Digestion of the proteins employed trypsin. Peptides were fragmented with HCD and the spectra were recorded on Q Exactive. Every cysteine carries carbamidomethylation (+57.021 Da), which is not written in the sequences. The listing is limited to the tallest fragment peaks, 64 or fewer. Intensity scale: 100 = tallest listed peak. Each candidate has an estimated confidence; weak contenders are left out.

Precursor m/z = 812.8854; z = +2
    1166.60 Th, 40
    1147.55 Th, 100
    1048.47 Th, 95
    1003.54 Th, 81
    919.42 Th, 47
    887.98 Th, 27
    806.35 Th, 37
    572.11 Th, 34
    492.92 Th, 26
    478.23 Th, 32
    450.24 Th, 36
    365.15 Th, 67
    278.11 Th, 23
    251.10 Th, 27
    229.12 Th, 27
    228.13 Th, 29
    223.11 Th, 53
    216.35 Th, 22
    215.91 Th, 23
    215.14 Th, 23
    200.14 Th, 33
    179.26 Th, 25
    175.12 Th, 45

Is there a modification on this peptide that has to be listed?
The answer is no.

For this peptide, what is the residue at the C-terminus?
R, that is, arginine.

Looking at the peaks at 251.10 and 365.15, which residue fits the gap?
The peaks are 114.05 apart, matching asparagine (N) with residue mass 114.04.

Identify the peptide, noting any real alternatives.
SYNIVELQDMAGER, very strong

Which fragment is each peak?
175.12 y1
200.14 int NI-CO
223.11 a2
228.13 int NI
251.10 b2
278.11 int YN
365.15 b3
450.24 a4
478.23 b4
806.35 y7
919.42 y8
1048.47 y9
1147.55 y10